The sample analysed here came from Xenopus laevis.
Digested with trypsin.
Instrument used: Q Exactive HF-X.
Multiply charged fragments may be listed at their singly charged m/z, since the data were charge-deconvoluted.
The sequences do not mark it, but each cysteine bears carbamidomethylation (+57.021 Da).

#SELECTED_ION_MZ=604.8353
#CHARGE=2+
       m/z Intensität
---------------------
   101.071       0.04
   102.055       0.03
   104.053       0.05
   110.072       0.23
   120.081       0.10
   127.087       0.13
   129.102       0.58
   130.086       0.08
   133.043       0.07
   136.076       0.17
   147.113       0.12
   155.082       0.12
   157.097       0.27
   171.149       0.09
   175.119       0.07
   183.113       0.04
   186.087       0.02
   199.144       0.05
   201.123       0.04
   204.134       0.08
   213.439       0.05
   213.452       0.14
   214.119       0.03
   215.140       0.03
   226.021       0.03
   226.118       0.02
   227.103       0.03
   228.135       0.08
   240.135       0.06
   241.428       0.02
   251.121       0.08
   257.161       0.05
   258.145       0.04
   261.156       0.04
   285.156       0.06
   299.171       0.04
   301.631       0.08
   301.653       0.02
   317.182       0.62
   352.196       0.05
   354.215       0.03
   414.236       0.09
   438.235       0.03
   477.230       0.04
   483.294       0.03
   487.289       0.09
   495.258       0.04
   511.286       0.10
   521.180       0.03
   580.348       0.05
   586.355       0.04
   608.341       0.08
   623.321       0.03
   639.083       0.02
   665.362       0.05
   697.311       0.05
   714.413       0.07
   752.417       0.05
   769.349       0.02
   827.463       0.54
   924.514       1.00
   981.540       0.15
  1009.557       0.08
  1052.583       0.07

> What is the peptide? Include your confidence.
{"GVAGPP(ox)GAVGLP(ox)GK": "very likely, 90%"}

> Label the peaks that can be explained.
y10 924.514 | y3 317.182 | a2 129.102 | y9 827.463 | b2 157.097 | y11 981.540 | internal-GP-CO 127.087 | y1 147.113 | internal-GP 155.082 | internal-P(ox)GAVGL 511.286 | y9++ 414.236 | y5 487.289 | y2 204.134 | b3 228.135 | y1-NH3 130.086 | y12 1052.583 | y8 714.413 | b4 285.156 | a4 257.161 | y6 586.355 | b6 495.258 | y3-H2O 299.171 | internal-PP(ox)GAV 438.235 | b8 623.321 | internal-AGP 226.118

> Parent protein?
Collagen alpha-1(II) chain (col1a1.S, Q802B5), residues 585 to 598; it is shared, with other genes numbering 3.

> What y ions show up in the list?
y1, y2, y3, y5, y6, y8, y9, y10, y11 and y12.